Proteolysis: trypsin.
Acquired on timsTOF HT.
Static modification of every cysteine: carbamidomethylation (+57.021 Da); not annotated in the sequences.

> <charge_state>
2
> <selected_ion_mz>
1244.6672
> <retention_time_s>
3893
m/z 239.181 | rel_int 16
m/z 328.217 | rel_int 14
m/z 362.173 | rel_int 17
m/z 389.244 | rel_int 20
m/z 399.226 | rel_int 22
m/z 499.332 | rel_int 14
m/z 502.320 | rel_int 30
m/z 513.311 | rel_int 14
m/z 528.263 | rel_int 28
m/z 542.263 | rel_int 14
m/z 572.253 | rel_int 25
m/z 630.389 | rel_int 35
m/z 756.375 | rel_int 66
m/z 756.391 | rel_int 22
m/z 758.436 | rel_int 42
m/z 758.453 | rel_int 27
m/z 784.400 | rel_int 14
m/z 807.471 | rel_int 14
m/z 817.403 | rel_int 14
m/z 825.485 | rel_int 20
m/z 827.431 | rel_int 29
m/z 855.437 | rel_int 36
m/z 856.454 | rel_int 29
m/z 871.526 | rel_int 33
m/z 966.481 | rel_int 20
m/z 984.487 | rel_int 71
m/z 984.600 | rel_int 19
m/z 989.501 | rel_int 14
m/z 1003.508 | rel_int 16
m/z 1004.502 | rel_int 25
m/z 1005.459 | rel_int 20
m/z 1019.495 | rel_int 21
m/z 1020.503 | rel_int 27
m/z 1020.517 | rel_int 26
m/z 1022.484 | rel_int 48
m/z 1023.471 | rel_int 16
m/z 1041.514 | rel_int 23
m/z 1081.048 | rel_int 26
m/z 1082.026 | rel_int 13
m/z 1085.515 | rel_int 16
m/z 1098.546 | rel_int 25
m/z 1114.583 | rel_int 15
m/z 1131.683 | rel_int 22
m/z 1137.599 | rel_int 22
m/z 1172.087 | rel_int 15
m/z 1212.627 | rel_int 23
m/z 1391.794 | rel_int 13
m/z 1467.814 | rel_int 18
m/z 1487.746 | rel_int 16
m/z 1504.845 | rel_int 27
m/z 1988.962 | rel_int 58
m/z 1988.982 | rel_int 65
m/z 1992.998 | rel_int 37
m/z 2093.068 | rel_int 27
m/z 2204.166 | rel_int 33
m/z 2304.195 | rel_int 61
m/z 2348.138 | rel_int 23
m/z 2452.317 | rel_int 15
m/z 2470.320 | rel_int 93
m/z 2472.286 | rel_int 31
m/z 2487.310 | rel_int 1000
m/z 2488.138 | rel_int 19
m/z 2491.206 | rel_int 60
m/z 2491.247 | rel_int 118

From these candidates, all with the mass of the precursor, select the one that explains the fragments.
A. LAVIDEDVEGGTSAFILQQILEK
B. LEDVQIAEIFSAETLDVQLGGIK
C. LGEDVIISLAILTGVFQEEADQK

Answer: A (LAVIDEDVEGGTSAFILQQILEK).

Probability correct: 98%
Assigned peaks:
y3+	389.244
y4+	502.320
y5+	630.389
b7+	756.375
y6+	758.436
b8+	855.437
y7+	871.526
b9-H2O+	966.481
b9+	984.487
y8+	984.600
b10+	1041.514
b11+	1098.546
y9+	1131.683
y14+	1504.845
y21+	2304.195